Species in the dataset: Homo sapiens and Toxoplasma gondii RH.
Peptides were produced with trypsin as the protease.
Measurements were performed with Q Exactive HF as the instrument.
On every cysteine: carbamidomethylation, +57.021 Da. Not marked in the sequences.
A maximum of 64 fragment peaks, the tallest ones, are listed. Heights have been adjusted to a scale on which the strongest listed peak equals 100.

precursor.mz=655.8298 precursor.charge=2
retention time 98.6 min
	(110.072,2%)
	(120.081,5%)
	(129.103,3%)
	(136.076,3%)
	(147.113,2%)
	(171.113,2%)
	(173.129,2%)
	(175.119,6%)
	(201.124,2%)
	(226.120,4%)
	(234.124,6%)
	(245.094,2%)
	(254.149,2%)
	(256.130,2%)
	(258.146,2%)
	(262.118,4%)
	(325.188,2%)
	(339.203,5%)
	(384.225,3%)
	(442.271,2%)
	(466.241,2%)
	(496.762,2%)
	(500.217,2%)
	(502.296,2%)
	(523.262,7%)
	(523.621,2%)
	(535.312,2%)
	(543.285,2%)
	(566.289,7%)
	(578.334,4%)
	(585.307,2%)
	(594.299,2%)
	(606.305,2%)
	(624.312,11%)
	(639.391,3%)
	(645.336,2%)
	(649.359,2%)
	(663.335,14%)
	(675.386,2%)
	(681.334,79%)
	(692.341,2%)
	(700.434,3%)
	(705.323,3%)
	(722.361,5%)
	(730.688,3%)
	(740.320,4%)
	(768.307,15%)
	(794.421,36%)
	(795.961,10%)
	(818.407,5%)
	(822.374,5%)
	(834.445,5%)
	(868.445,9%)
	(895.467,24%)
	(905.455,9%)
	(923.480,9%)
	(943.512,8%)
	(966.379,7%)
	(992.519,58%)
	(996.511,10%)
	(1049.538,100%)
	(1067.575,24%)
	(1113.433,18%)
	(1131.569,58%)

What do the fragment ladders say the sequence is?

Precursor at m/z 655.8298 and 2+, hence neutral mass 1309.645 Da.

y series, C-terminal end first, starting from the mass of water plus a proton (19.018):
y1 175.119: +156.101 = R
y 466.241: +291.122 = possibly Q + Y (order not shown)
y 523.262: +57.021 = G
y 624.312: +101.050 = T
y 681.334: +57.022 = G
y 794.421: +113.087 = L/I
y 895.467: +101.046 = T
y 992.519: +97.052 = P
y 1049.538: +57.019 = G
Spacing between the final y ion and MH+: 261.11 = possibly F + N (order not shown)

The steps fix [261.11]GPTLGTG[291.122]R, where a mass stands for residues that they leave open. L is written for L/I.

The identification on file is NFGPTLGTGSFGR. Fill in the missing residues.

The gap of 261.11 is NF, calculated 261.111.
The gap of 291.122 is SFG, calculated 291.122.
The whole peptide comes to 1309.641 Da, against 1309.645 measured.

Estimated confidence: 99%
Fragment annotation: y11 = 1049.538 | y7 = 681.334 | y10 = 992.519 | y8 = 794.421 | y9 = 895.467 | y6 = 624.312 | y5 = 523.262 | a2 = 234.124 | y1 = 175.119 | immonium F = 120.081 | b2 = 262.118 | b5-NH3 = 500.217 | int. GPT = 256.130 | y10++ = 496.762 | y6-H2O = 606.305 | y4 = 466.241 | int. LG = 171.113 | b2-NH3 = 245.094